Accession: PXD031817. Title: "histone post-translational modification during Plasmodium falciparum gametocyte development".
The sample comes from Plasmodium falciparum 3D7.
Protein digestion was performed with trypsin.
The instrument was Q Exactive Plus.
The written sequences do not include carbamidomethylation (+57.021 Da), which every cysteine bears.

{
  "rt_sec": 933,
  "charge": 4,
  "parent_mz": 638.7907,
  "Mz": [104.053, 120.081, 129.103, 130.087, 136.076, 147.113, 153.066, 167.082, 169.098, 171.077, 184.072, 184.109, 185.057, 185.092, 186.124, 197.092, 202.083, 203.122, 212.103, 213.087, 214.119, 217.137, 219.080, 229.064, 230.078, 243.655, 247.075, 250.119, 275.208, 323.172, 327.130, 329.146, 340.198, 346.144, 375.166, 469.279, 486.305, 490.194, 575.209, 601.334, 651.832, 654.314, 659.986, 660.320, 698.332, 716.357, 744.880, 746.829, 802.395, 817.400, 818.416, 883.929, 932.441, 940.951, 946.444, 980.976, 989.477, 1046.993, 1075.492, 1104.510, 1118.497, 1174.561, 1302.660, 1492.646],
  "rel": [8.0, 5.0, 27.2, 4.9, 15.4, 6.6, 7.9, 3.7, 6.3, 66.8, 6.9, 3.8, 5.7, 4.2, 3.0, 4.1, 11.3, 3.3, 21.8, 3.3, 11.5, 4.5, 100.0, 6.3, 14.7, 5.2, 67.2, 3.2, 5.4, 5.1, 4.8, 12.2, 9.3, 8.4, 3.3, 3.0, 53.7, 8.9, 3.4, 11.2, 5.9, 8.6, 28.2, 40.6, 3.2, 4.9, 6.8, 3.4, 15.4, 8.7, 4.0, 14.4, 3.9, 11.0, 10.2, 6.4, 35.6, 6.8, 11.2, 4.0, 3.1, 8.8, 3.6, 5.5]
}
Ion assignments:
147.113 y1 +K
275.208 y2 +K
486.305 y4 +PN
243.655 y4++
601.334 y5 +D
716.357 y6 +D
817.400 y7 +T
946.444 y8 +E
1075.492 y9 +E
1174.561 y10 +V
1302.660 y11 +K
651.832 y11++
744.880 y13++ +SV
802.395 y14++ +D
883.929 y15++ +Y
940.951 y16++ +N
989.477 y17++ +P
659.986 y17+++
1046.993 y18++ +D
698.332 y18+++
247.075 b2 +DM
346.144 b3 +V
575.209 b5 +ND
129.103 y1-H2O
130.087 y1-NH3
469.279 y4-NH3
932.441 y16-NH3++
229.064 b2-H2O
219.080 a2
184.109 internal PN-CO
185.092 internal DP-CO
186.124 internal VN-CO
202.083 internal ND-CO
212.103 internal PN
213.087 internal DP
214.119 internal VN
230.078 internal ND
327.130 internal NDP
329.146 internal VND
340.198 internal PNK
375.166 internal PNY
490.194 internal DPNY
104.053 M immonium
136.076 Y immonium
660.320 y17+++ isotope
Matches: {"DMVNDPNYDSVKVEETDDPNKK": "99%"}
PTMs: none
Formula: C106H166N28O43S
Share of listed intensity explained: 81%
Backbone bonds with an ion: 18 of 21
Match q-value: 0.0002
Measured neutral mass: 2551.134 Da
Order not shown by the fragments: D1-M2, S10-V11, P19-N20